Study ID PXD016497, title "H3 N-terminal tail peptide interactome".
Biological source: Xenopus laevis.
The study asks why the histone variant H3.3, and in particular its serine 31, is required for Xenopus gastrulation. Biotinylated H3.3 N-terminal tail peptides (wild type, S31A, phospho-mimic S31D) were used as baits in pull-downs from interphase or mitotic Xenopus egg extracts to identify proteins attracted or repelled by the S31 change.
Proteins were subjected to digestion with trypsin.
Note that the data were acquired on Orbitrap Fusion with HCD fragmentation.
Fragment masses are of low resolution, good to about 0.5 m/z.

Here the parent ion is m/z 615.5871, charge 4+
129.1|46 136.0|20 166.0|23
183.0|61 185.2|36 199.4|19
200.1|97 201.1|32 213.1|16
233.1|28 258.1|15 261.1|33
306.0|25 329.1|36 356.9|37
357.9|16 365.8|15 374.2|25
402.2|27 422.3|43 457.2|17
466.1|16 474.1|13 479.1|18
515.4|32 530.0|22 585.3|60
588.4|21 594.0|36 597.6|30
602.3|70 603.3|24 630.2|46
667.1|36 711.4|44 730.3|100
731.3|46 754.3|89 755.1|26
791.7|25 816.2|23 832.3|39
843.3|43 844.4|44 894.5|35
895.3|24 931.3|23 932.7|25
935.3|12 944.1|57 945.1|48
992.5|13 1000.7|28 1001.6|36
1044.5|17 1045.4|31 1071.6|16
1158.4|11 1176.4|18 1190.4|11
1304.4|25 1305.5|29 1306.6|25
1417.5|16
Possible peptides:
1. AQEMLVSDRSASIDILQSIVKR (confidence 99%)
Modifications: none
Chemical formula: C104H183N31O35S
Monoisotopic mass: 2458.3214 Da
Precursor error: -0.8 ppm
Matched intensity: 42%
Backbone bonds with an ion: 11 of 21
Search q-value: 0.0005
Neutral mass: 2458.319 Da
Residues the ladder does not order: A1-Q2, S7-I13, D14-I15, V20-R22
Assignments: 183.0 is b2-NH3 | 200.1 is b2 | 258.1 is y4²⁺ | 329.1 is b3 | 365.8 is y6²⁺ | 402.2 is y3 | 422.3 is y7²⁺ | 515.4 is y4 | 602.3 is y5 | 603.3 is y5 13C | 711.4 is y19³⁺ | 730.3 is y6 | 731.3 is y6 13C | 754.3 is y20³⁺ | 843.3 is y7 | 894.5 is y16²⁺ | 944.1 is y17²⁺ | 1000.7 is y18²⁺ | 1071.6 is y9